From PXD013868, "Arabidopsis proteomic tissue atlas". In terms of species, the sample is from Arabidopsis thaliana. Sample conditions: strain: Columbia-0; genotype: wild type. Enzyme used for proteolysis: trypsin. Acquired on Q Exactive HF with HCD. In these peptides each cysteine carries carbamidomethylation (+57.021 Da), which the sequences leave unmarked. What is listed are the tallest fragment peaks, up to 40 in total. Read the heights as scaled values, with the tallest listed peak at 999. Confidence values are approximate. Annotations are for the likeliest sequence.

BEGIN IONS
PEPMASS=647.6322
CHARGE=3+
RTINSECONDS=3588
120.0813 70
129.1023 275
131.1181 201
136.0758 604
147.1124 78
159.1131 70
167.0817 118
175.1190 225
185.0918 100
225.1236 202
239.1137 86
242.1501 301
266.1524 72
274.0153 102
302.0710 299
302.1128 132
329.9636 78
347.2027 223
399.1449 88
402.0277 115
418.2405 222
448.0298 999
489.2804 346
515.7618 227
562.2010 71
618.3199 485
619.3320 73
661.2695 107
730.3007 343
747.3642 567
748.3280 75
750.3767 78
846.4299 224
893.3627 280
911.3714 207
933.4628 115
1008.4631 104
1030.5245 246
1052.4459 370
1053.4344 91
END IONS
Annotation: immonium Y (136.0758) | internal PS-H2O (167.0817) | y1 (175.1190) | internal PS (185.0918) | b2 (239.1137) | y3 (347.2027) | b3 (399.1449) | y4 (418.2405) | y5 (489.2804) | y10++ (515.7618) | y6 (618.3199) | b5 (661.2695) | b6-H2O (730.3007) | y7 (747.3642) | y8 (846.4299) | b7-H2O (893.3627) | b7 (911.3714) | y9 (933.4628) | y10 (1030.5245)
Potential peptides:
- THCYVSYPSVEEAAATR, confident, 99%
PTMs: only the fixed ones
Chemical formula: C83H125N23O29S
Calculated monoisotopic mass: 1939.8734 Da
Mass error: +0.7 ppm
Bonds covered: 12 of 16
Precursor neutral mass: 1939.875 Da